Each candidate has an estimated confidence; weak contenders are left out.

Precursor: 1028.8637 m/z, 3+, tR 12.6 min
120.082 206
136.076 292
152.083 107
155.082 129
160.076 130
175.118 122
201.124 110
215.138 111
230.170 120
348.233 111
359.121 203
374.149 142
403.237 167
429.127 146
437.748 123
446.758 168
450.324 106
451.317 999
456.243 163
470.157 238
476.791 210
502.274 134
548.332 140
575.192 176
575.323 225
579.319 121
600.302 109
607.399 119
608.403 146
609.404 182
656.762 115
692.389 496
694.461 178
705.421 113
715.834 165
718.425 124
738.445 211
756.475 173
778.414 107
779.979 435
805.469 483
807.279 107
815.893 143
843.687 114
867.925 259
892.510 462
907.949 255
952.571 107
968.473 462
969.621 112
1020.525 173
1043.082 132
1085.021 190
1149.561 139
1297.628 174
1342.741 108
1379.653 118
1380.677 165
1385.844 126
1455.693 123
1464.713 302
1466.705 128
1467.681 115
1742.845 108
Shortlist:
* [TMTpro]-SSNVLSEDQDSYLC[Carbamidomethyl]NVTLFR[Deamidated]K[TMTpro] (40%)
* something else (60%)
Neutral mass: 3083.569 Da
Annotated peaks: 120.082 [immonium F], 136.076 [immonium Y], 359.121 [internal DQD], 374.149 [internal C[Carbamidomethyl]NV], 451.317 [y1], 476.791 [y5-NH3²⁺], 608.403 [y2], 692.389 [b4], 738.445 [y3-NH3], 805.469 [b5], 892.510 [b6], 952.571 [y5-NH3], 969.621 [y5], 1342.741 [y8], 1379.653 [b10], 1466.705 [b11], 1742.845 [b13]

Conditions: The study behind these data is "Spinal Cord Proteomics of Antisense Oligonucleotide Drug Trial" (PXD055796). The sample was prepared from Homo sapiens. Experimental condition: run type: fraction series; material: spinal cord tissue; extract: high-pH reversed-phase peptide fraction; fraction: 87. Protein digestion was performed with trypsin. The measurements used Orbitrap Astral as the mass spectrometer and HCD for fragmentation.